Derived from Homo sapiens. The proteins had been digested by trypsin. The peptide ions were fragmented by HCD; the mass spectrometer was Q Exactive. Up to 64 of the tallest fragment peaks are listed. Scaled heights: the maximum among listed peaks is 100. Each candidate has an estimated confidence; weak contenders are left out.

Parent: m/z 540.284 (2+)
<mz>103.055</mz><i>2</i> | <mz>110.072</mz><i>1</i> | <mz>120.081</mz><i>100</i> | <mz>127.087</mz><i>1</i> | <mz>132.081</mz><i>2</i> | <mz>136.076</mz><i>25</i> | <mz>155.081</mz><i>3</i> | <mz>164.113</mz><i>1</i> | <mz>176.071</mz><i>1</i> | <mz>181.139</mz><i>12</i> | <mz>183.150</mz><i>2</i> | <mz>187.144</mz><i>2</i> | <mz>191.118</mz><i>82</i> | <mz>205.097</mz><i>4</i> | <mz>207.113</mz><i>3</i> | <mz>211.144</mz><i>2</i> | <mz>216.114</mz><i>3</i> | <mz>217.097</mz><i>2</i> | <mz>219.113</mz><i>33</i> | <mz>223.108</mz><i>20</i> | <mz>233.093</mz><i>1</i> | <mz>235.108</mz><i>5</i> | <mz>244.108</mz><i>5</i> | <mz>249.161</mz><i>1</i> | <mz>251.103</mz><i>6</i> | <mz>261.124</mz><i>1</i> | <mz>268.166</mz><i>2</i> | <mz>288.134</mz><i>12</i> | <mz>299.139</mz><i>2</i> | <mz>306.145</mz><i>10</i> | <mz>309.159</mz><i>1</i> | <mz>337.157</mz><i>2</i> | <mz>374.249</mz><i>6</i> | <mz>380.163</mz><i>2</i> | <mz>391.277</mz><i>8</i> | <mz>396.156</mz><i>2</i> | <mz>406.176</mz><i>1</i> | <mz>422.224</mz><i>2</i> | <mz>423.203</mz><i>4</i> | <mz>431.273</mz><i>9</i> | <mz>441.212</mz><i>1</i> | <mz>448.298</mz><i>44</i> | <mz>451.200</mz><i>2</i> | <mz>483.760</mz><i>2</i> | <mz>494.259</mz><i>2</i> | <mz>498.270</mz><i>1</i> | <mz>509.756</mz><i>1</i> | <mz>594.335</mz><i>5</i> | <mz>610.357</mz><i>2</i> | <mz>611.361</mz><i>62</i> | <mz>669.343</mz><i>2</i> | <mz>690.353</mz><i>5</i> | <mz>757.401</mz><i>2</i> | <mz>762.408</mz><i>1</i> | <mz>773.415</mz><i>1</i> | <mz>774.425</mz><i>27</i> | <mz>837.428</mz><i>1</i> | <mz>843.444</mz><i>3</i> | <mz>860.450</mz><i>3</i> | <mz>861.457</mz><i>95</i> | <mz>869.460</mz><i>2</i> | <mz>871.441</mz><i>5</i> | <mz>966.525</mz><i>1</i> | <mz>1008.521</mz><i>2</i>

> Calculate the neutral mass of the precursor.
Applying (m/z − 1.00728) × 2 yields 1078.553 Da.

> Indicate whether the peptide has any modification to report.
Yes. Present: a heavy SILAC label on R9.

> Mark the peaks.
y(1) +R[+6.0201] = 181.14, y(3) +PL = 391.28, y(4) +G = 448.30, y(5) +Y = 611.36, y(6) +Y = 774.43, y(7) +S = 861.46, y(8) +F = 1008.52, b(2) +AF = 219.11, b(3) +S = 306.15, y(1)-NH3 = 164.11, y(3)-NH3 = 374.25, y(4)-NH3 = 431.27, y(5)-NH3 = 594.34, y(6)-NH3 = 757.40, y(7)-H2O = 843.44, y(7)-H2O^2 = 422.22, b(3)-H2O = 288.13, b(4)-H2O = 451.20, a(2) = 191.12, internal-GP-CO = 127.09, internal-GP = 155.08, internal-PL-CO = 183.15, internal-FS-CO = 207.11, internal-PL = 211.14, internal-FS-H2O = 217.10, internal-SY-CO = 223.11, internal-SY-H2O = 233.09, internal-FS = 235.11, internal-SY = 251.10, internal-GPL = 268.17, immonium F = 120.08, immonium Y = 136.08

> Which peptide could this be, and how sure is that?
AFSYYGPLR[+6.0201]
Match probability: 99%

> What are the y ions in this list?
y1, y3, y4, y5, y6, y7 and y8.

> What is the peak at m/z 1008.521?
Ion: y(8). m/z: 1008.521. Corresponds to the last 8 residues (FSYYGPLR), charge 1+.

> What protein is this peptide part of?
Serine/arginine-rich splicing factor 7 (SRSF7, Q16629), residues 30 to 38.

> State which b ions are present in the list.
b2 and b3.